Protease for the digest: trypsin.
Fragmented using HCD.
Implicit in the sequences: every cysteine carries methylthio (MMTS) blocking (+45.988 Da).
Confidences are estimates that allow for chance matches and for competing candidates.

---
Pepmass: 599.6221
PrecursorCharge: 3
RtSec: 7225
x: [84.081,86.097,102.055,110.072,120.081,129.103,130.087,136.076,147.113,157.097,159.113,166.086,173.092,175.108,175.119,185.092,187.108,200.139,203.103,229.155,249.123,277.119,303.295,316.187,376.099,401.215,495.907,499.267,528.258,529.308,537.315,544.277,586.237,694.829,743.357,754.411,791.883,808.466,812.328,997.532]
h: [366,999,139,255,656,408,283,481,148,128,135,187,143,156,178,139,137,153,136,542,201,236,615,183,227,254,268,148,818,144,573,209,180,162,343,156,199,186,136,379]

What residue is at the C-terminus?
That is arginine (R).

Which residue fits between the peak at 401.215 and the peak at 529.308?
The match is lysine (K): gap 128.093, residue mass 128.095.

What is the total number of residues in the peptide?
15 residues.

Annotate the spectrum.
Imm-L/I at 86.10, y13+++ at 528.26, y8+ at 997.53, Imm-K-NH3 at 84.08, y12++ at 743.36, y12+++ at 495.91, y3+ at 401.22, int. PCE at 376.10, y13++ at 791.88, int. PPCEL at 586.24, y1+ at 175.12, y11++ at 694.83, y6-NH3+ at 754.41, y8++ at 499.27, y4+ at 529.31, Imm-E at 102.06, a2+ at 187.11

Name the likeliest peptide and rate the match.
{"VDPPCELPELEKPER": "confident, 99%"}